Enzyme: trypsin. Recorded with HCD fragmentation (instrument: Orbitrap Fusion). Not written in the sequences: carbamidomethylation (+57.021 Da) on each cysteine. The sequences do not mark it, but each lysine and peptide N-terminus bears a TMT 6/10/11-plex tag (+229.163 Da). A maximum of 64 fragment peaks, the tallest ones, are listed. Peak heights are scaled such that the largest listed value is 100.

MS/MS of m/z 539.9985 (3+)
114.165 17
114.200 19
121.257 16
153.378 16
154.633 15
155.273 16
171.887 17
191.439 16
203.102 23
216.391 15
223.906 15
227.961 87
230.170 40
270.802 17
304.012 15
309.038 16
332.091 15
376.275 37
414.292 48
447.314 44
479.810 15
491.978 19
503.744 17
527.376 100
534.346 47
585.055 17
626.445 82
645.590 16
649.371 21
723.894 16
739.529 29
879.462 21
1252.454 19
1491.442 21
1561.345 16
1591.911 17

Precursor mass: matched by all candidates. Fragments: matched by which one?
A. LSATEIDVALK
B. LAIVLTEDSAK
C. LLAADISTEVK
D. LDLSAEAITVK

Choose B, LAIVLTEDSAK. For the b and y ions, the match counts are 1 for A, 9 for B, 2 for C and 1 for D.

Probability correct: 99%
Assignments:
| m/z | ion |
|---|---|
| 376.275 | y(1)+ |
| 447.314 | y(2)+ |
| 534.346 | y(3)+ |
| 649.371 | y(4)+ |
| 879.462 | y(6)+ |
| 414.292 | b(2)+ |
| 527.376 | b(3)+ |
| 626.445 | b(4)+ |
| 739.529 | b(5)+ |
| 230.170 | cleaved tag |